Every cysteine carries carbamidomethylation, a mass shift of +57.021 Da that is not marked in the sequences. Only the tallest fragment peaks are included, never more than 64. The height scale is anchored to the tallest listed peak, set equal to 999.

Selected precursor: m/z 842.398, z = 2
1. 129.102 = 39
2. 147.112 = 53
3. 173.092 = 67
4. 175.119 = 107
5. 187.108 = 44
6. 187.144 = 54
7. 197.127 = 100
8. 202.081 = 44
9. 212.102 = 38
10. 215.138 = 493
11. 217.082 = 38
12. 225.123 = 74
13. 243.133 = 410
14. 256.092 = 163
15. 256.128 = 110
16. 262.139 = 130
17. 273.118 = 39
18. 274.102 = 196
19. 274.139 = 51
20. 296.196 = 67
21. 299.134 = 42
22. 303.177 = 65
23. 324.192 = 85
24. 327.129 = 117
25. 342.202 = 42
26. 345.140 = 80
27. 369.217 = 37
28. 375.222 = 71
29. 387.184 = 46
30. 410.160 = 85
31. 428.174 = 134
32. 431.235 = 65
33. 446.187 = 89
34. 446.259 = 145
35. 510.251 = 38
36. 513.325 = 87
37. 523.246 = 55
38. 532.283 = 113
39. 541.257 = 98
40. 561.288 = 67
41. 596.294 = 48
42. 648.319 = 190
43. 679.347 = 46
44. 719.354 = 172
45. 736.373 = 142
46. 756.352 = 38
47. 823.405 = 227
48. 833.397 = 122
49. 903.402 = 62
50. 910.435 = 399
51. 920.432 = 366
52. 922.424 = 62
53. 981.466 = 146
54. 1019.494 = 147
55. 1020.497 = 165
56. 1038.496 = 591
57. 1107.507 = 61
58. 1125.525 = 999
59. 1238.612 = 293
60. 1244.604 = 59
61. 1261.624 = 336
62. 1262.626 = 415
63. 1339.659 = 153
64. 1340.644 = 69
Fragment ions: 175.119 -> y1 | 303.177 -> y2 | 431.235 -> y3 | 532.283 -> y4 | 679.347 -> y5 | 736.373 -> y6 | 823.405 -> y7 | 910.435 -> y8 | 981.466 -> y9 | 1038.496 -> y10 | 1125.525 -> y11 | 1238.612 -> y12 | 1339.659 -> y13 | 274.102 -> b3 | 345.140 -> b4 | 446.187 -> b5 | 1107.507 -> y11-H2O | 256.092 -> b3-H2O | 327.129 -> b4-H2O | 428.174 -> b5-H2O | 541.257 -> b6-H2O | 756.352 -> b9-H2O | 833.397 -> precursor-H2O++ | 173.092 -> int TA | 187.144 -> int TL-CO | 197.127 -> int TL-H2O | 215.138 -> int TL | 217.082 -> int DT | 256.128 -> int TAT-H2O | 274.139 -> int TAT
Likeliest peptide: GDTATLSGASSGFTQQR (confidence 0.99)
Theoretical neutral mass: 1682.7860 Da | Explained intensity: 58% | Cleavages seen: 14 of 16 | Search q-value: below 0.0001 | Stretches of unproven order: G1-T3

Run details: The peptides come from proteins digested with trypsin. Data were collected with HCD fragmentation on Q Exactive.